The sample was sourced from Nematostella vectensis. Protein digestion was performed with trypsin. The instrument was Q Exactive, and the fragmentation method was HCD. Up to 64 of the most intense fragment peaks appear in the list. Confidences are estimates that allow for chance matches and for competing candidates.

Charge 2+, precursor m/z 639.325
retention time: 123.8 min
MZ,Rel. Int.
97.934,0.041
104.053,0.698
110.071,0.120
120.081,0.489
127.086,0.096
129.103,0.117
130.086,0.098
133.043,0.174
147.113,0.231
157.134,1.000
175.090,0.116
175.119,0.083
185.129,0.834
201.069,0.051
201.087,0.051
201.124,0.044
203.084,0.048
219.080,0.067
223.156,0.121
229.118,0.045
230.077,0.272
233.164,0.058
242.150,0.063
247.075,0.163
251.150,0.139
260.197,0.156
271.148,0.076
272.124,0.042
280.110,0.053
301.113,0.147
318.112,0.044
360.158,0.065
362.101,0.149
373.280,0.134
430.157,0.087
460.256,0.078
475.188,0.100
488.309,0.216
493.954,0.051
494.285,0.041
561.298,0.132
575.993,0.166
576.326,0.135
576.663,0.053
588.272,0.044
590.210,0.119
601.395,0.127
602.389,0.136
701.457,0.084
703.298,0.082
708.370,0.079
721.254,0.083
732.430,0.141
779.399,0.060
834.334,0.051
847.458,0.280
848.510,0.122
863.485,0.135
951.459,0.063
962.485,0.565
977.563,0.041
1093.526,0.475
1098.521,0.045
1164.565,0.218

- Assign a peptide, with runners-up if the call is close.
  LAMDDMIDILK
Reliability: confident

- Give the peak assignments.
  157.13: a2, 185.13: b2, 104.05: immonium M, 962.49: y8, 1093.53: y9, 847.46: y7, 147.11: y1, 1164.57: y10, 488.31: y4, 247.08: internal MD, 260.20: y2, 362.10: internal MDD, 732.43: y6, 373.28: y3, 601.40: y5, 129.10: y1-H2O, 175.09: internal AM-CO, 475.19: internal DDMI, 130.09: y1-NH3, 219.08: internal MD-CO, 360.16: internal DMI, 203.08: internal AM, 229.12: internal ID, 201.12: internal ID-CO, 318.11: internal AMD

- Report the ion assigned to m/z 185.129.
  m/z 185.129 is labelled b2, which refers to the first 2 residues (LA), charge 1+.

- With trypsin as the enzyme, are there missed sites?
  Missed sites: 0.

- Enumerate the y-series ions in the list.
  y1, y2, y3, y4, y5, y6, y7, y8, y9 and y10.